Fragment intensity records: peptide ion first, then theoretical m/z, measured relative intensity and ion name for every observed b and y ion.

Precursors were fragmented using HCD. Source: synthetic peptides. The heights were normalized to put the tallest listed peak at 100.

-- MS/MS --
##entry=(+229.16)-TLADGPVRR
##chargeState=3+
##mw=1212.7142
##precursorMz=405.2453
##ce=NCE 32
No.  m/z  Abundance  Annotation
1  175.119  9  y1
2  264.174  2  y4 2+
3  292.685  100  y5 2+
4  331.220  7  y2
5  442.259  2  y8 2+
6  444.302  10  b2
7  515.339  8  b3
8  520.309  2  b8 2+
9  584.363  2  y5
10  630.366  29  b4
11  687.387  3  b5

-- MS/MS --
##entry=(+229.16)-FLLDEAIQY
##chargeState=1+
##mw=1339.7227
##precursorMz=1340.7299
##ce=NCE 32
No.  m/z  Abundance  Annotation
1  310.140  1  y2
2  377.239  21  b1
3  490.323  29  b2
4  603.407  22  b3
5  718.434  72  b4
6  847.476  73  b5
7  918.513  100  b6
8  1031.597  46  b7
9  1159.656  19  b8

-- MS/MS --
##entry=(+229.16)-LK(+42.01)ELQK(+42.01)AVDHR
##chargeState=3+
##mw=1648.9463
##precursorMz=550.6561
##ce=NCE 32
No.  m/z  Abundance  Annotation
1  156.593  3  y2 2+
2  175.119  15  y1
3  214.106  1  y3 2+
4  257.184  9  b2 2+
5  263.640  4  y4 2+
6  299.159  8  y5 2+
7  312.178  100  y2
8  321.705  12  b3 2+
9  343.254  5  b1
10  378.247  7  b4 2+
11  384.212  12  y6 2+
12  427.205  18  y3
13  442.276  1  b5 2+
14  448.241  4  y7 2+
15  513.360  20  b2
16  526.273  28  y4
17  562.847  1  b7 2+
18  597.310  61  y5
19  642.402  73  b3
20  755.486  31  b4
21  767.416  38  y6
22  883.545  26  b5
23  895.474  9  y7
24  1053.651  2  b6

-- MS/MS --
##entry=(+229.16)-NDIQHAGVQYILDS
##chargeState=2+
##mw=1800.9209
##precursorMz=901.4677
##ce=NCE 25
No.  m/z  Abundance  Annotation
1  334.161  2  y3
2  447.245  1  y4
3  459.240  5  b2
4  532.788  9  b8 2+
5  572.324  3  b3
6  596.817  39  b9 2+
7  610.308  3  y5
8  678.349  79  b10 2+
9  700.383  9  b4
10  734.891  100  b11 2+
11  738.367  4  y6
12  791.433  53  b12 2+
13  837.442  11  b5
14  848.946  78  b13 2+
15  908.479  10  b6
16  965.494  4  y9
17  1064.569  9  b8
18  1102.553  2  y10
19  1192.627  4  b9

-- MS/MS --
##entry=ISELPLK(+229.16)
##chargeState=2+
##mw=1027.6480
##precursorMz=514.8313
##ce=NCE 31
No.  m/z  Abundance  Annotation
1  201.123  7  b2
2  330.166  24  b3
3  350.252  4  y4 2+
4  376.276  16  y1
5  443.250  5  b4
6  489.360  10  y2
7  586.413  100  y3
8  699.497  6  y4
9  828.539  2  y5
10  915.571  3  y6

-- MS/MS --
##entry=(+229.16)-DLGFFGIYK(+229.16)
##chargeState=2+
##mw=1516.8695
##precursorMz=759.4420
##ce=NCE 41
No.  m/z  Abundance  Annotation
1  345.197  100  b1
2  376.276  43  y1
3  458.281  26  b2
4  515.303  53  b3
5  539.339  44  y2
6  652.423  10  y3
7  662.371  40  b4
8  709.445  27  y4
9  809.440  20  b5
10  856.513  17  y5
11  866.461  50  b6
12  979.545  14  b7
13  1003.581  5  y6
14  1060.603  9  y7
15  1142.608  3  b8
16  1173.687  6  y8

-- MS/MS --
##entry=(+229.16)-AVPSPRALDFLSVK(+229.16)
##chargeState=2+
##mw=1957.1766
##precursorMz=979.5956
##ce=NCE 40
No.  m/z  Abundance  Annotation
1  301.207  100  b1
2  376.276  75  y1
3  400.276  80  b2
4  475.344  16  y2
5  497.328  3  b3
6  562.376  27  y3
7  568.835  9  b9 2+
8  584.361  14  b4
9  642.369  3  b10 2+
10  675.460  8  y4
11  687.919  3  y10 2+
12  779.961  7  y12 2+
13  822.529  35  y5
14  829.496  4  y13 2+
15  837.514  8  b6
16  908.552  4  b7
17  937.556  7  y6
18  1021.636  4  b8
19  1050.640  6  y7
20  1121.677  8  y8
21  1136.662  84  b9
22  1483.847  6  b12
23  1558.915  12  y12
24  1582.915  4  b13

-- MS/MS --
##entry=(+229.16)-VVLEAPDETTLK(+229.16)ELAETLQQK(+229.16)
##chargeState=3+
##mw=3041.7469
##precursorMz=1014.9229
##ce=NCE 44
No.  m/z  Abundance  Annotation
1  329.239  100  b1
2  376.276  27  y1
3  428.307  80  b2
4  504.334  19  y2
5  541.391  42  b3
6  632.393  14  y3
7  670.434  68  b4
8  741.471  34  b5
9  745.477  8  y4
10  823.498  1  y10 2+
11  846.525  10  y5
12  878.019  3  b12 2+
13  880.040  1  y11 2+
14  942.540  4  b13 2+
15  953.551  8  b7
16  975.567  5  y6
17  1034.601  1  b15 2+
18  1045.609  2  y14 2+
19  1046.604  8  y7
20  1082.593  4  b8
21  1151.649  2  y16 2+
22  1159.688  6  y8
23  1183.641  1  b9
24  1284.688  2  b10
25  1288.731  6  y9
26  1397.773  2  b11
27  1645.989  1  y10

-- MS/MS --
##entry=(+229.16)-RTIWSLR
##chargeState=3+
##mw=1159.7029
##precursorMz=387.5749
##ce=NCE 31
No.  m/z  Abundance  Annotation
1  175.119  100  y1
2  193.639  21  b1 2+
3  244.163  11  b2 2+
4  281.161  3  y4 2+
5  288.203  7  y2
6  300.705  4  b3 2+
7  375.235  69  y3
8  393.745  10  b4 2+
9  437.261  53  b5 2+
10  487.319  5  b2
11  493.803  24  b6 2+
12  561.314  78  y4
13  600.403  3  b3
14  674.398  15  y5
15  775.446  12  y6
16  786.482  3  b4
17  873.514  8  b5

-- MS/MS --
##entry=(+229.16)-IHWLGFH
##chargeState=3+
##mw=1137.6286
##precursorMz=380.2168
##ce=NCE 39
No.  m/z  Abundance  Annotation
1  156.077  100  y1
2  240.660  5  b2 2+
3  303.145  11  y2
4  333.700  6  b3 2+
5  343.254  75  b1
6  360.167  12  y3
7  418.753  2  b5 2+
8  473.251  8  y4
9  480.313  48  b2
10  666.393  2  b3

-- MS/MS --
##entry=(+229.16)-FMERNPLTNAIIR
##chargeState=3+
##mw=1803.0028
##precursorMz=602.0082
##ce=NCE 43
No.  m/z  Abundance  Annotation
1  175.119  100  y1
2  288.203  13  y2
3  377.239  25  b1
4  397.215  39  b4 2+
5  401.287  10  y3
6  449.279  3  y8 2+
7  454.237  27  b5 2+
8  472.324  12  y4
9  502.763  3  b6 2+
10  508.279  26  b2
11  559.305  10  b7 2+
12  584.352  10  y10 2+
13  586.367  18  y5
14  609.829  15  b8 2+
15  637.322  26  b3
16  666.850  70  b9 2+
17  687.415  45  y6
18  702.369  40  b10 2+
19  714.393  6  y12 2+
20  758.911  3  b11 2+
21  793.423  3  b4
22  800.499  11  y7
23  897.552  36  y8
24  1011.595  12  y9